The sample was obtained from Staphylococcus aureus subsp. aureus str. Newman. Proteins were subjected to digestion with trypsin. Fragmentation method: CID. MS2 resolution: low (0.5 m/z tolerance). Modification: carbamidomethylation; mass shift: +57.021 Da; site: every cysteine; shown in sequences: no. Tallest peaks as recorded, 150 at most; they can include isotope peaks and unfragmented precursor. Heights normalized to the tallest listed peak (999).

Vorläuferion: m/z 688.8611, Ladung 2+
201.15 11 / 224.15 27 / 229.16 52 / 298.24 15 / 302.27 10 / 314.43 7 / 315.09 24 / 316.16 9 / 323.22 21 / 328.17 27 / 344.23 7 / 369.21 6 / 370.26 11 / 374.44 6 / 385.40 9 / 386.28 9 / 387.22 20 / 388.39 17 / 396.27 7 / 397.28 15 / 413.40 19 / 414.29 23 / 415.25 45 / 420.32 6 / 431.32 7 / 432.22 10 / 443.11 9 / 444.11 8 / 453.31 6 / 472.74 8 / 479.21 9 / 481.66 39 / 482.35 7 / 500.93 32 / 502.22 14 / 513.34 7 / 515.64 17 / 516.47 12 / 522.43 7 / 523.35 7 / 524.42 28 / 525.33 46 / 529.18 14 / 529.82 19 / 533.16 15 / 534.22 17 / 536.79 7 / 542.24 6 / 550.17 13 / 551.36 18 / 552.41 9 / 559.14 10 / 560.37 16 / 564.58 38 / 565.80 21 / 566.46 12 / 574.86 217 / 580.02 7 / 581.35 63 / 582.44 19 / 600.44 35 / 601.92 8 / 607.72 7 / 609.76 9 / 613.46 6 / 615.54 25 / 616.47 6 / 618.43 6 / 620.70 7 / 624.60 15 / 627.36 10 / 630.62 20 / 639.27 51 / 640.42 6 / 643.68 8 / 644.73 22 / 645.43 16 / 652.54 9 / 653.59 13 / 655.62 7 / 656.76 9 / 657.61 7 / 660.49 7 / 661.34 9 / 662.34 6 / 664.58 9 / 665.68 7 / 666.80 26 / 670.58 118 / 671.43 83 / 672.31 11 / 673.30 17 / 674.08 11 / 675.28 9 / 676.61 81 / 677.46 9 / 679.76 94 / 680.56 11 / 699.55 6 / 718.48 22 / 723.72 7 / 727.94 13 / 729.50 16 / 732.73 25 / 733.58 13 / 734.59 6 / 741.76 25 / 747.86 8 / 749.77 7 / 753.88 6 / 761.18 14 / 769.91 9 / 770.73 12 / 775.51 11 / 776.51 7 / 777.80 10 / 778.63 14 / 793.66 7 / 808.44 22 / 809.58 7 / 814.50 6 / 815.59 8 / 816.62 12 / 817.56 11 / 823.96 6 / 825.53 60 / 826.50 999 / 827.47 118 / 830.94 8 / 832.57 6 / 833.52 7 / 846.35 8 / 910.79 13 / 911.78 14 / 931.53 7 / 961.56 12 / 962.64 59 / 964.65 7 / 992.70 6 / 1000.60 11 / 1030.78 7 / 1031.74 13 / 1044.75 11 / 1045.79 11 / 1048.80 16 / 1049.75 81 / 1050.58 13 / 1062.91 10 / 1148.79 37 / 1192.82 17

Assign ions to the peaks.
229.16 b2+, 328.17 b3+, 415.25 b4+, 525.33 y9++, 574.86 y10++, 600.44 y5+, 679.76 parent-H2O++, 808.44 y7-H2O+, 809.58 y7-H2O+ iso1, 826.50 y7+, 827.47 y7+ iso1, 962.64 y8+, 1049.75 y9+, 1050.58 y9+ iso1, 1148.79 y10+

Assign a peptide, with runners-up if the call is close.
VEVSK[+8.0142]PESQAER[+10.0083], probability 99%

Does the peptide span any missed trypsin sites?
There are none.

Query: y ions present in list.
y5, y7, y8, y9 and y10.

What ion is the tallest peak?
Assignment for m/z 826.50: y7+, i.e. the last 7 residues (PESQAER), charge 1+.

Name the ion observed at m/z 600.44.
At m/z 600.44: y5+, corresponding to the last 5 residues (SQAER), charge 1+.